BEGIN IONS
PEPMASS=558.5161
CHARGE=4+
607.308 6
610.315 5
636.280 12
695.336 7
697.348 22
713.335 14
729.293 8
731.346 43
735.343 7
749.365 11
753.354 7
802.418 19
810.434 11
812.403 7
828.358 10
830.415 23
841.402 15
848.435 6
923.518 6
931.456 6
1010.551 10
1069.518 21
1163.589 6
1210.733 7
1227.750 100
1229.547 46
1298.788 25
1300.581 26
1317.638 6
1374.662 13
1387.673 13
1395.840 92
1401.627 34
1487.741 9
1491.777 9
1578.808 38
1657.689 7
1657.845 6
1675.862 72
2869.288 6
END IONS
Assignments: {"607.308": "y5", "841.402": "y7", "1069.518": "y9", "1229.547": "y10", "1300.581": "y11", "1401.627": "y12", "731.346": "b7", "830.415": "b8", "931.456": "b9", "713.335": "b7-H2O", "812.403": "b8-H2O", "802.418": "a8"}
Possible peptides:
1. EGRPFSGVTAC(+57.02)LDFSAHSHR (prob. 90%)
Modifications: carbamidomethylation on C11
Calculated mass: 2230.0338 Da
Explained intensity: 33%
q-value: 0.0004
From protein: Methylcytosine dioxygenase TET2 (Tet2, Q4JK59)
Taxon: Mus musculus
Measured neutral mass: 2230.035 Da

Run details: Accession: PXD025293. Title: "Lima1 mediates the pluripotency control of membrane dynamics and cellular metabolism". The biological source of the sample is Mus musculus. Sample conditions: treatment: proximity-dependent biotinylation of Lima1 interactors; extract: anti-biotin antibody enrichment of biotinylated peptides. Protease: trypsin. Instrument used: timsTOF Pro. Fragment peaks have been charge-reduced to 1+ wherever their charge could be determined.